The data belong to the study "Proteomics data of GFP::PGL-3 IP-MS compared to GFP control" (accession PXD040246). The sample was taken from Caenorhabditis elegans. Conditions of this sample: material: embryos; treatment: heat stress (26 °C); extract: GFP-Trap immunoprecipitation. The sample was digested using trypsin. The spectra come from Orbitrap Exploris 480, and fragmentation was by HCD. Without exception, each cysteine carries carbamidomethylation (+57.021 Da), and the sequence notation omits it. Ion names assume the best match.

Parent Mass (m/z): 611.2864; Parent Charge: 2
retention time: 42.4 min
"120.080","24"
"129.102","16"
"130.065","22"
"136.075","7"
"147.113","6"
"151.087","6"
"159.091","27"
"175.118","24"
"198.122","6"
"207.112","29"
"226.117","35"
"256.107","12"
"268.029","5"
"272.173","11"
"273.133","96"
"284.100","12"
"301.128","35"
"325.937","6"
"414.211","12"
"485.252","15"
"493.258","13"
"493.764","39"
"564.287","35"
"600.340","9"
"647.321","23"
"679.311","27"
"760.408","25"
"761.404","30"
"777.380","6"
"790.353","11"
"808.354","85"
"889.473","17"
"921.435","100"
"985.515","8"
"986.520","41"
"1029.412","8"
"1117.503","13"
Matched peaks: 175.12 -> y1 +R; 564.29 -> y4 +FQN; 679.31 -> y5 +D; 808.35 -> y6 +E; 921.44 -> y7 +I; 301.13 -> b2 +NW; 414.21 -> b3 +I; 284.10 -> b2-NH3; 273.13 -> a2; 120.08 -> immonium F; 159.09 -> immonium W
Interpretation: NWIEDFQNR
Confidence: confident, 99%
Lower-ranked matches: n/a
Modified residues: none | Matched intensity: 53% | Cleavages seen: 5 of 8 | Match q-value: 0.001 | Observed mass: 1220.558 Da | Stretches of unproven order: N1-W2, F6-N8